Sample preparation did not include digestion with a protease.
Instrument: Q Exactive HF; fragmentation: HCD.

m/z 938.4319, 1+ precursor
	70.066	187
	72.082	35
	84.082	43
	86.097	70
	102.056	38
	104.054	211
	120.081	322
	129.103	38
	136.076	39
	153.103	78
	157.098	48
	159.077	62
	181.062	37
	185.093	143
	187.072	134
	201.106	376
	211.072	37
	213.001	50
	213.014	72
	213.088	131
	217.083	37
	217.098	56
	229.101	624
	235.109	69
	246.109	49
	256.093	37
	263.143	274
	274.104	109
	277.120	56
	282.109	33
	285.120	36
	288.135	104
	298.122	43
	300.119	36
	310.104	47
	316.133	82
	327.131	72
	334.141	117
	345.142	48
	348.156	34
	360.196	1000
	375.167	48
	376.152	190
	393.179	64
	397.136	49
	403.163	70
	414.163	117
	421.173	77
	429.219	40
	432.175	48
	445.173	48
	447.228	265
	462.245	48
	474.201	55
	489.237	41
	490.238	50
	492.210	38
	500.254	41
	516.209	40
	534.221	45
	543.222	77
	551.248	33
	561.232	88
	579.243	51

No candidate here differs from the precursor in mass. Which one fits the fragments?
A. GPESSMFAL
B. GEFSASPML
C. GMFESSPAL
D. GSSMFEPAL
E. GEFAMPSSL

The answer is GEFSASPML, option B.

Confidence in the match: firm, 99%
Peak assignments:
m/z 70.066: imm P
m/z 86.097: imm L/I
m/z 102.056: imm E
m/z 104.054: imm M
m/z 120.081: imm F
m/z 157.098: int. SP-CO
m/z 159.077: a2
m/z 185.093: int. SP
m/z 187.072: b2
m/z 201.106: int. PM-CO
m/z 217.098: int. FS-H2O
m/z 229.101: int. PM
m/z 235.109: int. FS
m/z 246.109: int. SAS
m/z 263.143: y2
m/z 277.120: int. EF
m/z 298.122: int. SPM-H2O
m/z 316.133: int. SPM
m/z 334.141: b3
m/z 360.196: y3
m/z 393.179: a4
m/z 403.163: b4-H2O
m/z 421.173: b4
m/z 429.219: y4-H2O
m/z 447.228: y4
m/z 474.201: b5-H2O
m/z 492.210: b5
m/z 500.254: y5-H2O
m/z 551.248: a6
m/z 561.232: b6-H2O
m/z 579.243: b6